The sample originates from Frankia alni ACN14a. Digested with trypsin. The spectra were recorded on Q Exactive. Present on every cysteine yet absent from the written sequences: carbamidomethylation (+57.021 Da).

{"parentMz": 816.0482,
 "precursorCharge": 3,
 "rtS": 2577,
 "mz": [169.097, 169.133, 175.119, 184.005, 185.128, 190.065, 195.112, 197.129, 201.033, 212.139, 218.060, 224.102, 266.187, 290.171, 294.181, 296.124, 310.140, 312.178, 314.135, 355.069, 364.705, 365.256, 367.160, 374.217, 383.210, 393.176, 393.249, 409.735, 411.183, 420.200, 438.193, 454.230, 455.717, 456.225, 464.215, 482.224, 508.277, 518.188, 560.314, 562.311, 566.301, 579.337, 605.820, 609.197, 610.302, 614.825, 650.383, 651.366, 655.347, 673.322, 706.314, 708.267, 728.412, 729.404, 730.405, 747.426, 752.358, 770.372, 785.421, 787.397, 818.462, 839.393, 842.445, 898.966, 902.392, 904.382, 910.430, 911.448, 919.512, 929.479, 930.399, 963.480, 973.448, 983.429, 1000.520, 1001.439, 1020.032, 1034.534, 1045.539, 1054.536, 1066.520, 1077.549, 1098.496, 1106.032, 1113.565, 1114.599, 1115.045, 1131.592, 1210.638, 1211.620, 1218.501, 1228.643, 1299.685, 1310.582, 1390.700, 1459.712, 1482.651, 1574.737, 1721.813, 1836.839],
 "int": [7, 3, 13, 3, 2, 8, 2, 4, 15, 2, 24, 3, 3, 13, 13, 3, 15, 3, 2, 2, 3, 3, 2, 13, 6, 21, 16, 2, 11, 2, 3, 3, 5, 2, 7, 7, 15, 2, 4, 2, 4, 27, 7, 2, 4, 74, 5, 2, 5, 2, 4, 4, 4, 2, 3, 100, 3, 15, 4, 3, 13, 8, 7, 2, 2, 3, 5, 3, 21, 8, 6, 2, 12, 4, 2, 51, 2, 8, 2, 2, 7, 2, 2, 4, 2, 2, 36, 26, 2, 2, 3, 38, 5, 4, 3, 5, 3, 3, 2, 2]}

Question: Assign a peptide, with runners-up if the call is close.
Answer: GCPPVVDFDCAPPDTAPAPVAHR
Assignment confidence: 0.99

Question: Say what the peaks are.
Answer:
AP internal: 169.097
PV-CO internal: 169.133
y(1): 175.119
a(2): 190.065
PP internal: 195.112
PV internal: 197.129
b(2): 218.060
y(5) 2+: 290.171
PPV internal: 294.181
PDT-H2O internal: 296.124
PPD internal: 310.140
y(2): 312.178
PDT internal: 314.135
y(7) 2+: 374.217
PPVV internal: 393.249
y(8) 2+: 409.735
PPDTA internal: 482.224
PPVVD internal: 508.277
y(5)-NH3: 562.311
y(11) 2+: 566.301
y(5): 579.337
y(12)-H2O 2+: 605.820
b(6): 610.302
y(12) 2+: 614.825
PPVVDF internal: 655.347
PVVDFD internal: 673.322
y(7)-NH3: 730.405
y(7): 747.426
y(8): 818.462
y(9): 919.512
y(10): 1034.534
y(20) 2+: 1066.520
y(21)-H2O 2+: 1106.032
y(21) 2+: 1115.045
y(11): 1131.592
y(12)-H2O: 1210.638
y(12)-NH3: 1211.620
b(11): 1218.501
y(12): 1228.643
y(13): 1299.685
y(14): 1459.712
y(15): 1574.737
y(16): 1721.813
y(17): 1836.839